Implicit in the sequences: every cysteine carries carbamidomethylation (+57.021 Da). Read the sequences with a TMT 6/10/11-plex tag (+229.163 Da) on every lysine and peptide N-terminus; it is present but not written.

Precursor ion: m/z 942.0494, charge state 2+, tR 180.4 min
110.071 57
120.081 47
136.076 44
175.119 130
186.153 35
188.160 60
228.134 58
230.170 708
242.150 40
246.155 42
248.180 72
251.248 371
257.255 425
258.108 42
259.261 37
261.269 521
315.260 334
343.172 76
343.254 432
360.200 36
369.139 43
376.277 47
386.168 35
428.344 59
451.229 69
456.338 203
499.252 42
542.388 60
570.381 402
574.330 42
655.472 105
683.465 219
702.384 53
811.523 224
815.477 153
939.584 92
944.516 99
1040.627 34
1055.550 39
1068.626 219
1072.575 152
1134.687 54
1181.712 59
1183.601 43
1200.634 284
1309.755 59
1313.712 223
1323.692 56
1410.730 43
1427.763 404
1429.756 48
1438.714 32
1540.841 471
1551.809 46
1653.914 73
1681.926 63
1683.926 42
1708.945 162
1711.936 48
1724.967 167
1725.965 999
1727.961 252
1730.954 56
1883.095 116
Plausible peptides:
* LLNIQQELQTLNAR (near certain, 99%)
Elemental formula: C79[13C]4H144N23[15N]O25; Calculated monoisotopic mass: 1882.0839 Da; Precursor mass error: +0.2 ppm; Intensity explained: 60%; Protein: Pericentriolar material 1 protein (MGAL_10B075933, A0A8B6DK06); Position in protein: 762-775; Taxon: Mytilus galloprovincialis; Neutral mass: 1882.084 Da; Order not shown by the fragments: T10-L11
Assigned peaks:
y1	175.119
y2	246.155
y3	360.200
y5	574.330
y6	702.384
y7	815.477
y8	944.516
y9	1072.575
y10	1200.634
y11	1313.712
y12	1427.763
y13	1540.841
b1	343.254
b2	456.338
b3	570.381
b4	683.465
b5	811.523
b6	939.584
b7	1068.626
b8	1181.712
b9	1309.755
y3-NH3	343.172
y9-NH3	1055.550
y10-NH3	1183.601
y12-NH3	1410.730
a1	315.260
a2	428.344
a3	542.388
a4	655.472
a7	1040.627
parent	1883.095
int. LN	228.134
int. IQ	242.150
int. QE	258.108
int. QQE	386.168
int. IQQE	499.252
cleaved tag	230.170

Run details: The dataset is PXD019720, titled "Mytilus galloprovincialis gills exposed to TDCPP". Species: Mytilus galloprovincialis. Experimental condition: run type: fraction series; material: gills; mixed conditions: control, solvent control (acetone) and TDCPP 10 µg/L at 7 and 28 days; extract: high pH reversed-phase peptide fraction; fraction: fraction 7. The peptides result from digestion with trypsin. Instrument | LTQ Orbitrap Elite.